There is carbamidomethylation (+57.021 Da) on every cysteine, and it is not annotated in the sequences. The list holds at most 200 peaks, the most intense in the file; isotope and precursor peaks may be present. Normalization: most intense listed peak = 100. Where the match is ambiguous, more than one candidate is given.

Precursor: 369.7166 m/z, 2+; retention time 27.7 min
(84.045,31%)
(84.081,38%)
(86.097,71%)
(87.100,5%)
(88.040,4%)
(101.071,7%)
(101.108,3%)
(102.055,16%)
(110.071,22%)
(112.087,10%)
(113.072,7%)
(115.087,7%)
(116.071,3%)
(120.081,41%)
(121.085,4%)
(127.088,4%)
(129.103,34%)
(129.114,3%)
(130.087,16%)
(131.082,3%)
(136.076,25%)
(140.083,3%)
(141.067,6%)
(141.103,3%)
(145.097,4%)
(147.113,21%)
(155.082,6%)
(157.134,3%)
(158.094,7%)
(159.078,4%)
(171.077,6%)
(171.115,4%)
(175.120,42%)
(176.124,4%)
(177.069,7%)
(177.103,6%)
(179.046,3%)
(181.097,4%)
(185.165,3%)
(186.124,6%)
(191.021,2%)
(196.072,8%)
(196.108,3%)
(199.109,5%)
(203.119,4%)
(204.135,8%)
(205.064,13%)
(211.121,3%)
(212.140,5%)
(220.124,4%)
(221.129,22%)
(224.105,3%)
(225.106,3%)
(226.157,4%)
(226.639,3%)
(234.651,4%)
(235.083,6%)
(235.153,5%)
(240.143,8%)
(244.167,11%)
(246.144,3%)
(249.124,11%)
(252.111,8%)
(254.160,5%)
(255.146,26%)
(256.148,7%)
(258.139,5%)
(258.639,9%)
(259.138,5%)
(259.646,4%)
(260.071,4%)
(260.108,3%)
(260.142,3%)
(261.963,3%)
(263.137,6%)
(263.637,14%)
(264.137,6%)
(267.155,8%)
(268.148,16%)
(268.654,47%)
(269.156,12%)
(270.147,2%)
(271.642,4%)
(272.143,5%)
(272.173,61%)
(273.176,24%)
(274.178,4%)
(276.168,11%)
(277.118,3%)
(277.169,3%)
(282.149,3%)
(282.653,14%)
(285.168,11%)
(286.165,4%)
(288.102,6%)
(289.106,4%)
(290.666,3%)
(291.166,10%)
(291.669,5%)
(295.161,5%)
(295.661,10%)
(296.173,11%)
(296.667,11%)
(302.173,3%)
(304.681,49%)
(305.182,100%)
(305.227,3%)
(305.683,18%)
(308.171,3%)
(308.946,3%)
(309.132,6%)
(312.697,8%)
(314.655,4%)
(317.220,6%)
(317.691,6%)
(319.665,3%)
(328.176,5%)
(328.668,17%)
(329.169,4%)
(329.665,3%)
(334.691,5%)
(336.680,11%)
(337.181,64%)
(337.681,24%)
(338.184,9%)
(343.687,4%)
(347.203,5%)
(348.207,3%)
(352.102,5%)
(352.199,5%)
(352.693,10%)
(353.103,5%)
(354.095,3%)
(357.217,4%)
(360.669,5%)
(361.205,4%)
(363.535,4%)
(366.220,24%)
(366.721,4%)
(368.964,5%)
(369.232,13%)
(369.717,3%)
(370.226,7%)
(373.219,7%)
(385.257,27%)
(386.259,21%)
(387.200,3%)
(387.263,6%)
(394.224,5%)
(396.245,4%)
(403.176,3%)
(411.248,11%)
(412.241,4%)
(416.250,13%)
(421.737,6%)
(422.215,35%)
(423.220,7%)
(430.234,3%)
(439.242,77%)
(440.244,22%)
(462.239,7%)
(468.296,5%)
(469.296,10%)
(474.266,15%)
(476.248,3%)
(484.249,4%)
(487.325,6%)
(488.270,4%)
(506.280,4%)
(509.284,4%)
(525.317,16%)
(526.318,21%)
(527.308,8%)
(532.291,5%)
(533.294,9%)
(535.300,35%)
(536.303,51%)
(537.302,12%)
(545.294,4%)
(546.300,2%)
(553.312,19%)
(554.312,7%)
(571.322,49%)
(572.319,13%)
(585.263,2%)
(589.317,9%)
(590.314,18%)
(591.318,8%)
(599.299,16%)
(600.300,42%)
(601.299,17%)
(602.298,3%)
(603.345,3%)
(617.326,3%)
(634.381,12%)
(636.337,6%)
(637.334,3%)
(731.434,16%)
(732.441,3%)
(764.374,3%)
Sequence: NHGILGK (prob. 0.98)
Calculated monoisotopic mass: 737.4184 Da; Observed mass: 737.419 Da; Order not shown by the fragments: none
Labelled peaks:
K-NH3 immonium 84.081
L/I immonium 86.097
L/I immonium+i 87.100
K immonium 101.108
H immonium 110.071
y1-H2O 129.103
y1-NH3 130.087
y1 147.113
y2-H2O 186.124
y2 204.135
b2-NH3 235.083
y5²⁺ 244.167
b2 252.111
b6²⁺ 296.667
b3 309.132
y6²⁺ 312.697
y3 317.220
parent-NH3²⁺ 361.205
parent²⁺ 369.717
a4 394.224
b4 422.215
b4+i 423.220
y5 487.325
b5 535.300

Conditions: Sampled organism(s): Bombyx mori. Conditions of this sample: material: whole animal; time: pupa, day 3 post-pupation; stage: pupa. Digestion: trypsin. Setup: Orbitrap Exploris 480, HCD.